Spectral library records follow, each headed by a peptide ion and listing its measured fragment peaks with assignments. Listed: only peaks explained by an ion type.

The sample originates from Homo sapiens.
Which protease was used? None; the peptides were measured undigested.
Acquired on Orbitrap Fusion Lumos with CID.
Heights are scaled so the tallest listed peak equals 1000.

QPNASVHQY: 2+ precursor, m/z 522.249
```text
818.376=76 y7
716.346=363 b7-18
633.298=1000 y5
546.266=231 y4
481.205=69 b5-17
447.198=558 y3
422.706=598 b8-18^2
394.172=690 b4-17
358.675=54 b7-18^2
323.134=392 b3-17
310.139=79 y2
293.112=107 y2-17
292.129=70 y2-18
208.108=70 b2-18
```
Estimated probability: 99%

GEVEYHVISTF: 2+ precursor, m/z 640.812
```text
1115.537=84 b10
1097.529=53 b10-18
1094.552=30 y9
1014.490=178 b9
995.485=47 y8
927.457=1000 b8
867.444=38 y7 M+1
866.441=37 y7
814.374=53 b7
715.307=26 b6
703.373=40 y6
578.249=13 b5
558.270=94 b10^2
549.266=58 b10-18^2
547.781=55 y9^2
354.166=201 y3
336.155=90 y3-18
267.134=75 y2
```
Estimated probability: 99%

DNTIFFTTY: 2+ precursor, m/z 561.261
```text
738.347=1000 b6
721.325=40 b6-17
720.338=43 b6-18
678.315=362 y5
591.278=549 b5
573.267=52 b5-18
531.246=557 y4
444.210=160 b4
426.200=140 b4-18
384.177=728 y3
182.081=209 y1
```
Estimated probability: 98%

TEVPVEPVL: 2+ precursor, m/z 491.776
```text
851.454=342 b8
655.332=1000 b6
653.389=360 y6
526.287=65 b5
457.268=76 y4
439.256=73 y4-18
330.167=190 b3
328.224=746 y3
231.098=86 b2
213.160=27 y2-18
197.129=48 VP internal
169.134=36 VP-28 internal
```
Estimated probability: 99%